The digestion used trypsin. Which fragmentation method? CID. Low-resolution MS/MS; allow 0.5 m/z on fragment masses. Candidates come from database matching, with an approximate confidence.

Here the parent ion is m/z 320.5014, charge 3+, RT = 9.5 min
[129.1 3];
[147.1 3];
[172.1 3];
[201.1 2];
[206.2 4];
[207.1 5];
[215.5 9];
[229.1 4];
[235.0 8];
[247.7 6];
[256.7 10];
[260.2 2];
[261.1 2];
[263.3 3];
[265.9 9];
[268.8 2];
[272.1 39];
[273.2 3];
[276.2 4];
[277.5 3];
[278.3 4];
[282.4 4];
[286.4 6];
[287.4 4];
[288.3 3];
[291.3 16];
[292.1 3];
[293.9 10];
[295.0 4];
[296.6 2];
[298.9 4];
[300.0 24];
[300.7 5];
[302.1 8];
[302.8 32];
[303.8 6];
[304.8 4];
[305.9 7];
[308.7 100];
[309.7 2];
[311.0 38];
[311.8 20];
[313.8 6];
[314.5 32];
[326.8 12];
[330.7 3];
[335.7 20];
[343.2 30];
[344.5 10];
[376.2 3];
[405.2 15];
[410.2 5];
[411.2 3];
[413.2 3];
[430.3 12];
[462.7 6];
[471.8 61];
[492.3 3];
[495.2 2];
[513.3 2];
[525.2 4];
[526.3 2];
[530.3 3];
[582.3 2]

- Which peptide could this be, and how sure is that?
  - QKGDTSAPR (95%)

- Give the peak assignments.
  215.5 (b4^2+ or y4^2+) | 256.7 (b5-H2O^2+) | 265.9 (b5^2+) | 272.1 (y2) | 314.5 (prec-H2O^3+) | 335.7 (b7-H2O^2+) | 343.2 (y3) | 344.5 (b7^2+) | 430.3 (y4) | 530.3 (b5)

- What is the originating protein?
  Phosphoglucosamine mutase (glmM, A0A1M6FJV8, Butyrivibrio fibrisolvens), residues 40 to 48.

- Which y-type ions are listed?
  y2, y3 and y4.

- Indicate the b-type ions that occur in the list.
  b5 and b7.